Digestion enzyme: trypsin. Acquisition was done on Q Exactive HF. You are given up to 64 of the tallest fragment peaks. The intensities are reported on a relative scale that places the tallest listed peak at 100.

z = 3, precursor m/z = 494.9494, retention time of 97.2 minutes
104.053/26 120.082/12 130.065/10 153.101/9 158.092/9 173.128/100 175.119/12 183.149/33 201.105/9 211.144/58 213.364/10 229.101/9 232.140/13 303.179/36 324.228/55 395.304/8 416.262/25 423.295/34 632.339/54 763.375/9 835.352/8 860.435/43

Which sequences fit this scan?
SLPLLVPMSEIAGR (near certain)

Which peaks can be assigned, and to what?
a2 (173.128), int LP (211.144), int LPL (324.228), y6 (632.339), y8 (860.435), y3 (303.179), int PLLV (423.295), int LP-28 (183.149), imm(M) (104.053), y4 (416.262), y2 (232.140), y1 (175.119), int PM (229.101), int PM-28 (201.105), y7 (763.375), y1-17 (158.092)

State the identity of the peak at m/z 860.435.
The peak at m/z 860.435 belongs to y8, i.e. the last 8 residues (PMSEIAGR), charge 1+.

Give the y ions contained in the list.
y1, y2, y3, y4, y6, y7 and y8.

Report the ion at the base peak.
Assignment for m/z 173.128: a2, i.e. the first 2 residues (SL), charge 1+, minus CO.

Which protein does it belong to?
Alanine dehydrogenase (ald, A0AAJ5V9D9, Microbacterium maritypicum), residues 126 to 139 (not unique: other genes encoding it, 1).